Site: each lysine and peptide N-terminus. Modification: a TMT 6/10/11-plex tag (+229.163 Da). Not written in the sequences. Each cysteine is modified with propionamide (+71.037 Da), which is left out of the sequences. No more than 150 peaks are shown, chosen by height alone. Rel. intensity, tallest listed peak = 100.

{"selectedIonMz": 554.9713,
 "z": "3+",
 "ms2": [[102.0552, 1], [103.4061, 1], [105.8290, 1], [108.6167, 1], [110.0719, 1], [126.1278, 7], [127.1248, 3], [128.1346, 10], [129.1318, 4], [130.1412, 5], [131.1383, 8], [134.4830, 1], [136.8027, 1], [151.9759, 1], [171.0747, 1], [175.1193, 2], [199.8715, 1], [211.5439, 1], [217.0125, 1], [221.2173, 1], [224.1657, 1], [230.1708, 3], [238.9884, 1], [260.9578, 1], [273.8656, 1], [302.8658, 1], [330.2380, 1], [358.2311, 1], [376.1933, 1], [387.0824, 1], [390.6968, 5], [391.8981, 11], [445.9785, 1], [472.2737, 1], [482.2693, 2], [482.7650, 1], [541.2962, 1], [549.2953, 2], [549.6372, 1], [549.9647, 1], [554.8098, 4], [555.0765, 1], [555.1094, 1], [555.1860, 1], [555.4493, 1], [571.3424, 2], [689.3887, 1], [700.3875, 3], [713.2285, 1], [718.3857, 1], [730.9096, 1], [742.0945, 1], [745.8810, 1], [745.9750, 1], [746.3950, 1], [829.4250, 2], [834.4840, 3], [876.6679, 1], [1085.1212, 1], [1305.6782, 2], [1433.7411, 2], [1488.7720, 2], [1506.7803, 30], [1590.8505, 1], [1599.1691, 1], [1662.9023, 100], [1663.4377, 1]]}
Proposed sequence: QGGVEEQCKR
Confidence: 0.90
Modifications: only the fixed ones
Formula: C63[13C]8H121N19[15N]2O22S
Mass error: -0.2 ppm
Intensity explained: 69%
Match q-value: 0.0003
From protein: Dedicator of cytokinesis protein 9 (Dock9, Q8BIK4)
Residues: 1895-1904
Precursor neutral mass: 1661.892 Da
Residues whose order the peaks leave open: Q7-K9
Peak labels: 102.0552 -> imm(E); 126.1278 -> tag reporter; 127.1248 -> tag reporter; 128.1346 -> tag reporter; 129.1318 -> tag reporter; 130.1412 -> tag reporter; 131.1383 -> tag reporter; 175.1193 -> y1; 230.1708 -> whole tag; 330.2380 -> a1; 358.2311 -> b1; 472.2737 -> b3; 482.2693 -> y5++; 549.2953 -> parent-NH3+++; 571.3424 -> b4; 689.3887 -> y3-NH3; 700.3875 -> b5; 829.4250 -> b6; 834.4840 -> y4; 1305.6782 -> y9; 1488.7720 -> b9; 1662.9023 -> parent

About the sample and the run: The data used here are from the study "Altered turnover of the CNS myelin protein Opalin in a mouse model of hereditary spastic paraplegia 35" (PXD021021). The sample analysed here came from Mus musculus. Sample details: material: brain myelin; mixed conditions: wild type and FA2H knockout at 6, 13 and 17 months. The protein sample was treated with trypsin for digestion. Acquisition was done on LTQ Orbitrap Velos. Fragment peaks have been charge-reduced to 1+ wherever their charge could be determined.